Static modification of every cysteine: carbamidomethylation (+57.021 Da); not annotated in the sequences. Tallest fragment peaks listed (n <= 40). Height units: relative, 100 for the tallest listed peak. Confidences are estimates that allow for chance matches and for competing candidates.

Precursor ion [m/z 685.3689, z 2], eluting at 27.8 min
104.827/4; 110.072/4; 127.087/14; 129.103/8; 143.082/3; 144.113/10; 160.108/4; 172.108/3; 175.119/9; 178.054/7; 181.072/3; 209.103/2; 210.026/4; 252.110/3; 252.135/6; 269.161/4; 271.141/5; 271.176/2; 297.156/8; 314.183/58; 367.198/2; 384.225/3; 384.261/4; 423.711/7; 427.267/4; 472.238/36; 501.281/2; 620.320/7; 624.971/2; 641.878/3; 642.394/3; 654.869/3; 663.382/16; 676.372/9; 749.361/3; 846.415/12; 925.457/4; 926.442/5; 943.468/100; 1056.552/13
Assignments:
mz,ion
175.119,y1
620.320,y6
749.361,y7
846.415,y8
423.711,y8(2+)
943.468,y9
472.238,y9(2+)
1056.552,y10
143.082,b2
314.183,b3
427.267,b4
925.457,y9-H2O
926.442,y9-NH3
297.156,b3-NH3
367.198,b7-NH3(2+)
Proposed peptides:
  AAK[+43.0058]LPPEGVAMSR - 85%
Modified residues: carbamylation on K3
Chemical formula: C58H100N18O18S
Precursor error: +3.6 ppm
Matched intensity: 68%
Bonds covered: 7 of 12
From protein: Ammonia monooxygenase, subunit A (amoA, A0A0S4KUL9)
Organism: Candidatus Nitrospira
Observed mass: 1368.723 Da

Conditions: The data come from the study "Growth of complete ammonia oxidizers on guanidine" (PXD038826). The sample is from Candidatus Nitrospira inopinata. For digestion, trypsin was used. The instrument in this experiment was Q Exactive HF; ions were fragmented by HCD.